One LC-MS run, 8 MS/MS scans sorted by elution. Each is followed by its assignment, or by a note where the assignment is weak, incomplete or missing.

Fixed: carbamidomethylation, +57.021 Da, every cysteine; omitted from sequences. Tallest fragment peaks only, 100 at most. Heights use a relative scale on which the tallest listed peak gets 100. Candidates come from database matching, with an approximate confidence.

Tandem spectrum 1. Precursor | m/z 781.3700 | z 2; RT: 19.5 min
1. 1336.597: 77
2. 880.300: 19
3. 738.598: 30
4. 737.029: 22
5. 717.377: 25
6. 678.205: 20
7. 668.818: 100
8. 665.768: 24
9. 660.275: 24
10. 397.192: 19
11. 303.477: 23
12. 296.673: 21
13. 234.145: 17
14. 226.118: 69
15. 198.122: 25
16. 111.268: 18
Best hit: unassigned

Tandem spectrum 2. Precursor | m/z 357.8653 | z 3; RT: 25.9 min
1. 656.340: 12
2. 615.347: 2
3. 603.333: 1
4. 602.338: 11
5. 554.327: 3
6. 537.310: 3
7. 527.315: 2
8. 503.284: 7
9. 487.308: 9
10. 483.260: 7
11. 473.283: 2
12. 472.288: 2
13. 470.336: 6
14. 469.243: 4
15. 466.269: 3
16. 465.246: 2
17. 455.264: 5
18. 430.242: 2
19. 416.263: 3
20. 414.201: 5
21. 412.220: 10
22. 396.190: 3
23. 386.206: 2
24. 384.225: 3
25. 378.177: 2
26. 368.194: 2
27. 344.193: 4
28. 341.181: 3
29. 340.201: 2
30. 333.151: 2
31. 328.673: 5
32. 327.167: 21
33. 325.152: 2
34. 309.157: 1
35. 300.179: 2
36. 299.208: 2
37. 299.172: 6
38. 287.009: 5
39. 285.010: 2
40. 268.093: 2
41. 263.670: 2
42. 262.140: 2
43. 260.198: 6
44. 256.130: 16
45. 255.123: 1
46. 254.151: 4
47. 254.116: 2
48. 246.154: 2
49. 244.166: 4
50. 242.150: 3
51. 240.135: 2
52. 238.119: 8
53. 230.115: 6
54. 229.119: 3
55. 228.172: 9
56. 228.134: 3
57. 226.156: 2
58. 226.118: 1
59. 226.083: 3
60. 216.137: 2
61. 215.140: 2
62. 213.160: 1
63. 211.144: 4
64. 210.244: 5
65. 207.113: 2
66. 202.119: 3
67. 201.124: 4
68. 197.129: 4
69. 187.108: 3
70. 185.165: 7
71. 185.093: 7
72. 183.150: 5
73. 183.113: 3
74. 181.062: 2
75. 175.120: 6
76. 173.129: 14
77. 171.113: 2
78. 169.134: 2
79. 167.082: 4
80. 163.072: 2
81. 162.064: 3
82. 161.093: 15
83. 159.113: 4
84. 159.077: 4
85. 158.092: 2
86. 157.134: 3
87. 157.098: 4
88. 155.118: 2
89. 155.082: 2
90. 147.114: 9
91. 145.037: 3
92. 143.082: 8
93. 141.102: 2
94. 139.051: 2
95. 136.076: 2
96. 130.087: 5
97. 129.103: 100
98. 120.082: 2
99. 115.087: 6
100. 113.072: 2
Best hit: no confident match

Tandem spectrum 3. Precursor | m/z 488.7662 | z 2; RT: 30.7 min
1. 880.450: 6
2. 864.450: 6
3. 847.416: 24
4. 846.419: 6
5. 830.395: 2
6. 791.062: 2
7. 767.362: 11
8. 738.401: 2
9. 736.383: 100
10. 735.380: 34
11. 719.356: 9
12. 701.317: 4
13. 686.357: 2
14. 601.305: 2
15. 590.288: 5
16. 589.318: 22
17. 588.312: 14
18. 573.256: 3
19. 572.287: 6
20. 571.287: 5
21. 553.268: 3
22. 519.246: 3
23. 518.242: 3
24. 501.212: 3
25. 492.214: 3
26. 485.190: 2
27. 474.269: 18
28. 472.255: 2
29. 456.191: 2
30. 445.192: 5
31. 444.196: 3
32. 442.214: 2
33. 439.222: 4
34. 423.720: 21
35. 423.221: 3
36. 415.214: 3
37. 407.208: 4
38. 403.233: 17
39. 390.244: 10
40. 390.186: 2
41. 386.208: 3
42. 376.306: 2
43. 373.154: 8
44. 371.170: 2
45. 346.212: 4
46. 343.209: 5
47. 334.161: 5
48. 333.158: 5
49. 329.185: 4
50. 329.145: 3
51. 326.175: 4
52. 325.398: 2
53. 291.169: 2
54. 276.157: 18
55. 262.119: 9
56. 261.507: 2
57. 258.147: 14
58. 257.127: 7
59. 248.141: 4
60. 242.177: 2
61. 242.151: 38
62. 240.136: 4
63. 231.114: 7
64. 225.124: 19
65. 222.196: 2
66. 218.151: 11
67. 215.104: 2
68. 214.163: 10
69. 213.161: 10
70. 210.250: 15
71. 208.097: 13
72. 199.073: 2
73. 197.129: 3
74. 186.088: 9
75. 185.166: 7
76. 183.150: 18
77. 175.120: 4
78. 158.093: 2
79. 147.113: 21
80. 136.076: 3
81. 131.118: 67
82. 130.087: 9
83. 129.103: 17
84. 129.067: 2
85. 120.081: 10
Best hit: KEKAENEK as its M+1 isotope (leaning, 80%) or something else (doubtful, 20%)
Explained peaks: 129.103 y1-H2O, 130.087 y1-NH3, 147.113 y1, 240.136 b2-H2O, 258.147 b2, 276.157 y2, 415.214 b7^2+, 519.246 y4, 573.256 y5-NH3, 590.288 y5, 830.395 y7-NH3, 847.416 y7

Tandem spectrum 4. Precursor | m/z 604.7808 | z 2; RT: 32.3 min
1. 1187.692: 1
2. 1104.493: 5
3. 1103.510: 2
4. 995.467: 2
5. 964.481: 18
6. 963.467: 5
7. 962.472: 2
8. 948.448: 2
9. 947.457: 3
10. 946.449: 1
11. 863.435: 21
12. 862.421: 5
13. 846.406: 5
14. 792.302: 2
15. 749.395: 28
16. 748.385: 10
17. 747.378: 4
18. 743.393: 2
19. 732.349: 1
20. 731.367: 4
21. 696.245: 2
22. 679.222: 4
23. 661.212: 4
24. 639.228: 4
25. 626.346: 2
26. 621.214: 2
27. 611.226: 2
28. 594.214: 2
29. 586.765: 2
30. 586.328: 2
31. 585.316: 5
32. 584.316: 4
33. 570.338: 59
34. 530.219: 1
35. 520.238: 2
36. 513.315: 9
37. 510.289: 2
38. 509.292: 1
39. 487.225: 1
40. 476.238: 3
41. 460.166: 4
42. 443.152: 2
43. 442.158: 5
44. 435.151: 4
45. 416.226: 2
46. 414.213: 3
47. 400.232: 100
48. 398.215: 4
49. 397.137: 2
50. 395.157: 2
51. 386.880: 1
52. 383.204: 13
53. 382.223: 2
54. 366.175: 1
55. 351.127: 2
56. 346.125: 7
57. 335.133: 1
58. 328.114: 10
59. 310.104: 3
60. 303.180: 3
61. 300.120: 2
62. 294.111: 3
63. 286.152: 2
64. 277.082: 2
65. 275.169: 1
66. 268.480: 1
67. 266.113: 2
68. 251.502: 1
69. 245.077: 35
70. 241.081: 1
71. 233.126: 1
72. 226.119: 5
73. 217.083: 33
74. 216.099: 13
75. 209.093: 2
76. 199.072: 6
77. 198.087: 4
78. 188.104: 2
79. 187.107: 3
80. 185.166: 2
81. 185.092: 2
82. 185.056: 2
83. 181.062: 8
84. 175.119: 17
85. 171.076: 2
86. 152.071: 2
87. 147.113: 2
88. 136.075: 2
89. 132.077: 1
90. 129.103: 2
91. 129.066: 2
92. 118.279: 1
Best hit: none found

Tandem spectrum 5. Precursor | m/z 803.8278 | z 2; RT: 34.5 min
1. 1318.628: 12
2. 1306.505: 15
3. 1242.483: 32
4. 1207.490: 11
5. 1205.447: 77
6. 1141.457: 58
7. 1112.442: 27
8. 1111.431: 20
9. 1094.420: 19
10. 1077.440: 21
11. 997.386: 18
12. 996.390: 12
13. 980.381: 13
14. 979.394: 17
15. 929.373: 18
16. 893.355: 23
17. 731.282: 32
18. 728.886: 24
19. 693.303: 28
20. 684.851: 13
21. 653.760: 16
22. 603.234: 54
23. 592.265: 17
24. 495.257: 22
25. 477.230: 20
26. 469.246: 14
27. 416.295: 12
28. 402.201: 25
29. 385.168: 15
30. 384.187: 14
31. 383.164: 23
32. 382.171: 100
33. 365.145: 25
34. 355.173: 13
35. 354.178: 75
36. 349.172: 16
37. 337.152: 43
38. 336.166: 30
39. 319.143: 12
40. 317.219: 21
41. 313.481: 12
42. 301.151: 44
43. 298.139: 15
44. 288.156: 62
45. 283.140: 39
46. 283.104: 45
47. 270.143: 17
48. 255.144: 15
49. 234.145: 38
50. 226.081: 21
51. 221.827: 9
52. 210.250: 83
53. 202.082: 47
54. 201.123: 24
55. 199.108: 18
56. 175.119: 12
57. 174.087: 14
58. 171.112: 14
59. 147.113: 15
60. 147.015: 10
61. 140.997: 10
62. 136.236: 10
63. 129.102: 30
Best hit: NSVTPDMMEEM[+31.9898]YK (doubtful, 25%) or NSVTPDM[+31.9898]MEEMYK (doubtful, 5%) or NSVTPDMM[+31.9898]EEMYK (doubtful, 5%) or something else (leaning, 65%)
Explained peaks under the best match: 129.102 y1-H2O, 147.113 y1, 174.087 a2, 202.082 b2, 283.140 b3-H2O, 288.156 int(SVT), 301.151 b3, 384.187 b4-H2O, 385.168 b4-NH3, 402.201 b4, 603.234 y9^2+, 653.760 y10^2+, 731.282 y5, 1205.447 y9, 1306.505 y10

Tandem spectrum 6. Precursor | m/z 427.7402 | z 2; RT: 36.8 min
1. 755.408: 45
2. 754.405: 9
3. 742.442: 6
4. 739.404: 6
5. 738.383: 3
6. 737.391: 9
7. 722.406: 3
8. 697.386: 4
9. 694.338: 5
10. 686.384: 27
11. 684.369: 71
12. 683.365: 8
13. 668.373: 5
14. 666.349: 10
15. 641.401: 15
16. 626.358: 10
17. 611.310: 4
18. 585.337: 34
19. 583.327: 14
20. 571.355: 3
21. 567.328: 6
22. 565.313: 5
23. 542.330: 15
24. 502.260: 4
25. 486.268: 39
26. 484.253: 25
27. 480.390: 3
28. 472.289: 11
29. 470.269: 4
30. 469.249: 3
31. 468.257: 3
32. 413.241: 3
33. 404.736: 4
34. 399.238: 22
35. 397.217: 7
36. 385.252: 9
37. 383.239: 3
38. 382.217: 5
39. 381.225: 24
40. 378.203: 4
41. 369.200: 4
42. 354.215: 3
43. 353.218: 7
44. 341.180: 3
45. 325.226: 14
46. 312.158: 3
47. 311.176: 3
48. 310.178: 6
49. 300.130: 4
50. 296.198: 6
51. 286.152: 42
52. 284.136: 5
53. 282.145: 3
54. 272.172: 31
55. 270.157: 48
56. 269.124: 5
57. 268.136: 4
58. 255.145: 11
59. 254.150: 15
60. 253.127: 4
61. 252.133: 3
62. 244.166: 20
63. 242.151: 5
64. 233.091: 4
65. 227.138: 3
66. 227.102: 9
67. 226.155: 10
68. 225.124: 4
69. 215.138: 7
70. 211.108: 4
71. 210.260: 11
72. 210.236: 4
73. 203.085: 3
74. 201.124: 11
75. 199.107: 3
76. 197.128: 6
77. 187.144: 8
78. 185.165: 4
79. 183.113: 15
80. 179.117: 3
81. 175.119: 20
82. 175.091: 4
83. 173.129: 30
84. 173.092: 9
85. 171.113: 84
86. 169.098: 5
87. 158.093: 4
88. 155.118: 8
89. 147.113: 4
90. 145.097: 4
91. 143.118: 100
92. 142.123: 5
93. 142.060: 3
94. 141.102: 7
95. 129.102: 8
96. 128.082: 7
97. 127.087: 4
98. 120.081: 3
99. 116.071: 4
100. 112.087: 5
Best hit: GILSSH[+15.9949]PK (tentative, 55%) or something else (tentative, 45%)
Explained peaks: 129.102 y1-H2O, 143.118 a2, 147.113 y1, 171.113 b2, 226.155 y2-H2O, 227.138 y2-NH3, 244.166 y2, 353.218 b4-H2O, 397.217 y3, 484.253 y4, 611.310 b6, 684.369 y6

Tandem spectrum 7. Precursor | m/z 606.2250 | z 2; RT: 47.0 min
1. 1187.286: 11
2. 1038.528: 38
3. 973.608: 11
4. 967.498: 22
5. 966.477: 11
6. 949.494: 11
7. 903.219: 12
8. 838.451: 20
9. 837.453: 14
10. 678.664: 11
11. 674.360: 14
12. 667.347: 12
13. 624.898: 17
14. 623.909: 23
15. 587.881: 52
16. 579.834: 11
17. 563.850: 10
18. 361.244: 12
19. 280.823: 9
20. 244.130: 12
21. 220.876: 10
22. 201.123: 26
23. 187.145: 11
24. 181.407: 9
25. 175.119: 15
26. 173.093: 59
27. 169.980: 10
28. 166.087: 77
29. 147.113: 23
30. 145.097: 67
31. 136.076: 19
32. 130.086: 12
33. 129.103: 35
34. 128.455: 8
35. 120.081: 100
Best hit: KDDGDSM[+15.9949]CGGPG (tentative, 45%) or something else (tentative, 55%)
Explained peaks: 173.093 y2, 244.130 b2

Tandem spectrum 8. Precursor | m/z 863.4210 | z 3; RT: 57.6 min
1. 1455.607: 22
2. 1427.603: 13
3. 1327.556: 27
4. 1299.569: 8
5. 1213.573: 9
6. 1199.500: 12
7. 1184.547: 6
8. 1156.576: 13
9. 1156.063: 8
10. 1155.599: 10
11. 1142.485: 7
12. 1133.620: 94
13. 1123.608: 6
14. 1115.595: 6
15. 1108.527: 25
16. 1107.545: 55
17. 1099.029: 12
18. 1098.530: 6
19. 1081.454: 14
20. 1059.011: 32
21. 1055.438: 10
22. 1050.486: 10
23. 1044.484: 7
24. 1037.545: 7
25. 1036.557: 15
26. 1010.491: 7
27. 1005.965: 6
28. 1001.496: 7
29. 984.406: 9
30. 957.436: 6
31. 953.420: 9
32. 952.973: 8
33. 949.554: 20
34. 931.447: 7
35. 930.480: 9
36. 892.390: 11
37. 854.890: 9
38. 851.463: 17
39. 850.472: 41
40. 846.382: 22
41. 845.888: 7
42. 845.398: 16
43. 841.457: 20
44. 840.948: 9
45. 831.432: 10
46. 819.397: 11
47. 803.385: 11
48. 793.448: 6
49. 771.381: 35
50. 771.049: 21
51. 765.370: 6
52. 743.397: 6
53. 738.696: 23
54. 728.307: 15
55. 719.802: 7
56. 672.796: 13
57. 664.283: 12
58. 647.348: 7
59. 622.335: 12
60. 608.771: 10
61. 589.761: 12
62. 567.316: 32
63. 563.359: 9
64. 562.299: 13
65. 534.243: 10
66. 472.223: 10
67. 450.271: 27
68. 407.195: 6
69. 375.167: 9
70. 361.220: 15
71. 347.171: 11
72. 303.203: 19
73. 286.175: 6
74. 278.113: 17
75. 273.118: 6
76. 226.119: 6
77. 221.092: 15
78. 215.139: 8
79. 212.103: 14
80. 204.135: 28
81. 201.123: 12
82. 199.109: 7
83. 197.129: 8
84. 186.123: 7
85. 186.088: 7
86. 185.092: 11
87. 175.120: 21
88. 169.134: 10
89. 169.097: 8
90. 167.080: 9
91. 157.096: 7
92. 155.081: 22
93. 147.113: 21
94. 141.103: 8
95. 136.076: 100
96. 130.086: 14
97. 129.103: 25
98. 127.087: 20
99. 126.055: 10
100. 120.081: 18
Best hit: YGGPPPDSVYSGQQPSVGTEIFVGK, carrying a sodium ion in place of a proton (+21.982 Da) at an undetermined site (fairly confident, 90%)
Explained peaks: 120.081 immonium F, 127.087 int(GP-CO), 129.103 y1-H2O, 130.086 y1-NH3, 136.076 immonium Y, 147.113 y1, 155.081 int(GP), 157.096 int(VG), 167.080 int(PS-H2O), 185.092 int(PS), 186.088 int(GQ), 186.123 y2-H2O, 204.135 y2, 212.103 int(GGP), 221.092 b2, 226.119 int(QP), 273.118 int(SGQ), 278.113 b3, 286.175 y3-NH3, 303.203 y3, 347.171 a4, 375.167 b4, 407.195 int(VYSG), 450.271 y4, 472.223 b5, 563.359 y5, 567.316 y11^2+, 622.335 y12-H2O^2+, 771.049 y22^3+, 771.381 y22^3+ 13C, 793.448 y7, 850.472 y8, 892.390 b9, 1001.496 y19-H2O^2+, 1010.491 y19^2+, 1036.557 y10, 1050.486 y20-NH3^2+, 1055.438 b10, 1059.011 y20^2+, 1098.530 y21-H2O^2+, 1099.029 y21-NH3^2+, 1107.545 y21^2+, 1115.595 y11-H2O, 1133.620 y11, 1142.485 b11, 1156.063 y22^2+, 1199.500 b12, 1299.569 a13, 1327.556 b13, 1455.607 b14

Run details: In terms of species, the sample is from Homo sapiens. Protease for the digest: trypsin. Fragmentation by HCD; spectra measured on LTQ Orbitrap.